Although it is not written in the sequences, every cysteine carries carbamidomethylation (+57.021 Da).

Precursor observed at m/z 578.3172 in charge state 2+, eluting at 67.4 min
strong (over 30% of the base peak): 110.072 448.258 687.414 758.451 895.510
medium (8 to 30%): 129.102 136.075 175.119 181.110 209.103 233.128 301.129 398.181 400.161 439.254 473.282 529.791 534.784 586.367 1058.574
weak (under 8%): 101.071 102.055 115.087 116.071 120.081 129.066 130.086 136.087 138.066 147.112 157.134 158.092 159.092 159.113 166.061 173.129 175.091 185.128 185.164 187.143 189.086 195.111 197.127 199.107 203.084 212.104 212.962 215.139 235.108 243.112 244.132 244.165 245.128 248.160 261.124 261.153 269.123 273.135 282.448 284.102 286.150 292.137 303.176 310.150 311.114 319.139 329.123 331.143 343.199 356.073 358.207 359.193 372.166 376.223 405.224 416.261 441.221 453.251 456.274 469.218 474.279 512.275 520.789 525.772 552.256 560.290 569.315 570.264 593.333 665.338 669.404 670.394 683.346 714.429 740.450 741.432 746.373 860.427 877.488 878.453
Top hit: PYHATLGIQR
Reliability: near certain, 99%
Mods: none; Calculated monoisotopic mass: 1154.6196 Da; Mass error: +0.2 ppm; Intensity explained: 78%; Source protein: Ectonucleotide pyrophosphatase/phosphodiesterase family member 7 (Enpp7, Q3TIW9); Location: 105-114; Taxon: Mus musculus; Precursor neutral mass: 1154.620 Da; Specificity: one end was not made by the enzyme; Order taken from the database: none
Marked peaks: 758.451 y7, 448.258 y8++, 110.072 imm. H, 687.414 y6, 895.510 y8, 209.103 int HA, 233.128 a2, 398.181 b3, 439.254 y8-H2O++, 586.367 y5, 473.282 y4, 175.119 y1, 136.075 imm. Y, 301.129 int YH, 529.791 y9++, 1058.574 y9, 181.110 int HA-CO, 261.124 b2, 569.315 parent-H2O++, 101.071 imm. Q, 286.150 y2-NH3, 372.166 int YHA, 469.218 b4, 570.264 b5, 669.404 y6-H2O, 273.135 int YH-CO, 303.176 y2, 552.256 b5-H2O, 520.789 y9-H2O++, 310.150 int HAT, 243.112 b2-H2O, 187.143 int TL-CO, 416.261 y3, 665.338 b6-H2O, 441.221 a4, 343.199 int ATLG, 683.346 b6, 158.092 y1-NH3, 215.139 int TL, 197.127 int TL-H2O

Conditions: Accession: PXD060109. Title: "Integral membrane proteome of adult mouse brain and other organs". The sample comes from Mus musculus. Recorded for this sample: genotype: wild type; material: intestine; extract: integral membrane fraction (carbonate-extracted); time: adult. Proteolytic enzyme: trypsin.